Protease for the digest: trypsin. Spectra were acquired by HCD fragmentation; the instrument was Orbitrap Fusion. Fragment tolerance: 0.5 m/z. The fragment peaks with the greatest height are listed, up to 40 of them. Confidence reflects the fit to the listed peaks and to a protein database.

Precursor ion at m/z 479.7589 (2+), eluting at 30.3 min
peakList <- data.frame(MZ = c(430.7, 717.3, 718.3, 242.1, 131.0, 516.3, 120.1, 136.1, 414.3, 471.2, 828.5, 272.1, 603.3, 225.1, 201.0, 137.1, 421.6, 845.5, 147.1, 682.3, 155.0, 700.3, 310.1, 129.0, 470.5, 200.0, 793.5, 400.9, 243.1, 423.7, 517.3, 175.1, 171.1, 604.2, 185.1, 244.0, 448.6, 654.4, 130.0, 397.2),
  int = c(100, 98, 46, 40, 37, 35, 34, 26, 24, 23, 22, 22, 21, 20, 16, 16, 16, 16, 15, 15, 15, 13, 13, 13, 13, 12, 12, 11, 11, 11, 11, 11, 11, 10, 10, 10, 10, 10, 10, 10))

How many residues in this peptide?
Number of residues: 8.

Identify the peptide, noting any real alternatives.
LQNSPFPR
Probability correct: 0.99

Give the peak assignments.
120.1 [immonium F], 175.1 [y1+], 225.1 [b2-NH3+], 242.1 [b2+], 272.1 [y2+], 516.3 [y4+], 517.3 [y4+ iso1], 603.3 [y5+], 604.2 [y5+ iso1], 700.3 [y6-NH3+], 717.3 [y6+], 718.3 [y6+ iso1], 845.5 [y7+]

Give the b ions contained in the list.
b2.

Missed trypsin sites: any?
It has none.

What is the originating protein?
Kelch repeat-containing protein 1 (KEL1, P38853), residues 118 to 125.

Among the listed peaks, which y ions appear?
y1, y2, y4, y5, y6 and y7.